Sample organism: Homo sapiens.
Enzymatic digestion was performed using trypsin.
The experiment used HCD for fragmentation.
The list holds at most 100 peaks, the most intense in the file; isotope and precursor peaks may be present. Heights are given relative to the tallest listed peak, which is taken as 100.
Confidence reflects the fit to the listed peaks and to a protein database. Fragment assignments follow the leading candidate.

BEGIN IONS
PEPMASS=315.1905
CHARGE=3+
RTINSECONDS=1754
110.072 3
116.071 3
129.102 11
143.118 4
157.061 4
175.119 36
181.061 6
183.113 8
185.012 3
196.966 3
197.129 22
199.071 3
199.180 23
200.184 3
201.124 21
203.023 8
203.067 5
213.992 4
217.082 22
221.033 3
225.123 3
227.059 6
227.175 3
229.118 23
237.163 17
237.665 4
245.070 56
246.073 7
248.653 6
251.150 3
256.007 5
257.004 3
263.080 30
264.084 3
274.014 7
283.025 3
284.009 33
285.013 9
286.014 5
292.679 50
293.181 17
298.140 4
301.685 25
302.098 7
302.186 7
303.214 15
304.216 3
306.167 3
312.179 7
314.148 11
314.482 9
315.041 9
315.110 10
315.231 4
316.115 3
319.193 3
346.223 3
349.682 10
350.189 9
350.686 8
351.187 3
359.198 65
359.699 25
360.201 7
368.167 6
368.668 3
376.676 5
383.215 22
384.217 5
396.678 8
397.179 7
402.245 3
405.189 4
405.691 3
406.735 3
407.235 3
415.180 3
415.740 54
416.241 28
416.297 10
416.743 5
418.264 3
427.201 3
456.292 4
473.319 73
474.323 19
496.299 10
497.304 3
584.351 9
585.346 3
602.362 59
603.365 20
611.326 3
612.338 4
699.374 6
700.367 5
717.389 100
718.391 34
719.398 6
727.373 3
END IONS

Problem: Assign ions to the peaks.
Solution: 175.119: y(1), 303.214: y(2), 416.297: y(3), 473.319: y(4), 237.163: y(4)^2+, 602.362: y(5), 301.685: y(5)^2+, 717.389: y(6), 359.198: y(6)^2+, 415.740: y(7)^2+, 227.175: b(2), 456.292: y(4)-17, 584.351: y(5)-18, 292.679: y(5)-18^2+, 699.374: y(6)-18, 700.367: y(6)-17, 350.189: y(6)-18^2+, 406.735: y(7)-18^2+, 199.180: a(2), 201.124: int(ID-28), 229.118: int(ID), 302.098: int(DEG), 415.180: int(IDEG), 200.184: a(2) 13C, 237.665: y(4)^2+ 13C, 293.181: y(5)-18^2+ 13C, 302.186: y(5)^2+ 13C, 304.216: y(2) 13C, 359.699: y(6)^2+ 13C, 360.201: y(6)^2+ 13C2, 416.241: y(7)^2+ 13C, 416.743: y(7)^2+ 13C2, 474.323: y(4) 13C, 603.365: y(5) 13C, 718.391: y(6) 13C, 719.398: y(6) 13C2

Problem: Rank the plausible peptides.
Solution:
#1 IIDEGLKR 99%

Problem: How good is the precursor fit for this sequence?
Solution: The m/z calculates to 315.1906, so the error is -0.2 ppm.